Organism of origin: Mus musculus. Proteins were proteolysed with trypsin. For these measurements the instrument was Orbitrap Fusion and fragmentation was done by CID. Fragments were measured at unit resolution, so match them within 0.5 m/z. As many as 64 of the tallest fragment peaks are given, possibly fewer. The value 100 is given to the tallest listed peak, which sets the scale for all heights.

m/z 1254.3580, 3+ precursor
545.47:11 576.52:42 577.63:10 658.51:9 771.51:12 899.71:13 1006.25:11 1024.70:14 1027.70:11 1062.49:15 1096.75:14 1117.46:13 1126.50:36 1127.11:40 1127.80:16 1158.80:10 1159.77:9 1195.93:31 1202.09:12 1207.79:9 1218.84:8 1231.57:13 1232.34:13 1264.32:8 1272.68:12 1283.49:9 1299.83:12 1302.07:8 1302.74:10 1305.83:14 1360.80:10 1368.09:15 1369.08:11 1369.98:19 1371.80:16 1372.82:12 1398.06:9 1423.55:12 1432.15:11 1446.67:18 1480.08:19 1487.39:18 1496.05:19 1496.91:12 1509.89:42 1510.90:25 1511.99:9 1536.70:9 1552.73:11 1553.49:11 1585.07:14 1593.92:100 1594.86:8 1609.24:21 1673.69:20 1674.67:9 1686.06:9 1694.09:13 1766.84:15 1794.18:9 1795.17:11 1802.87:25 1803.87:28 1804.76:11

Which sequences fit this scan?
[+229.1629]-WELLQQMNVGTRPINLEPIFQGYIDSLK[+229.1629] (0.99)

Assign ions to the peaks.
  545.47 b2
  576.52 y3
  577.63 y3 isotope
  658.51 b3
  771.51 b4
  899.71 b5
  1024.70 y7
  1027.70 b6
  1062.49 b16^2
  1126.50 b17^2
  1195.93 y19^2
  1272.68 b8
  1299.83 y9
  1368.09 y22^2
  1371.80 b9
  1372.82 b9 isotope
  1398.06 b22^2
  1432.15 y23^2
  1496.05 y24^2
  1509.89 y11
  1510.90 y11 isotope
  1552.73 y25^2
  1609.24 y26^2
  1673.69 y27^2
  1686.06 b12

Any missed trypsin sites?
It has none.